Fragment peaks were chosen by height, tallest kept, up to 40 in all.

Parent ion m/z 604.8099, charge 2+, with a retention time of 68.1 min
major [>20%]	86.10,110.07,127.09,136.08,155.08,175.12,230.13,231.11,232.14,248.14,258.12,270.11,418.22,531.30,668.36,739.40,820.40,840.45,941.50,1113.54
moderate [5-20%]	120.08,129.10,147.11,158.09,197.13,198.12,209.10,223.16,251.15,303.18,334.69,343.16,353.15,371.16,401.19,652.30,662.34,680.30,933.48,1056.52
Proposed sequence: QFISAMVEQR
Match confidence: 99%
Mods: none | Calculated mass: 1207.6019 Da | Error: +2.7 ppm | Matched intensity: 27% | Bonds covered: 5 of 9 | Neutral mass: 1207.605 Da
Identified fragments: 86.10 is imm(L/I), 120.08 is imm(F), 158.09 is y1-NH3, 175.12 is y1, 248.14 is a2, 258.12 is b2-H2O, 303.18 is y2, 662.34 is y5, 820.40 is y7, 933.48 is y8

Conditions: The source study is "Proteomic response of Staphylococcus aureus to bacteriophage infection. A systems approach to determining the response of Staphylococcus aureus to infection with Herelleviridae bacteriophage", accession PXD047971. Derived from Staphylococcus aureus. Cells were lysed with lysostaphin and deoxycholate, reduced with TCEP, alkylated with chloroacetamide, precipitated with chloroform-methanol, digested with trypsin and desalted on C18. Analysis was by nanoLC reversed-phase C18 on a Q Exactive HF-X with nano-ESI. Protein digestion was performed with trypsin.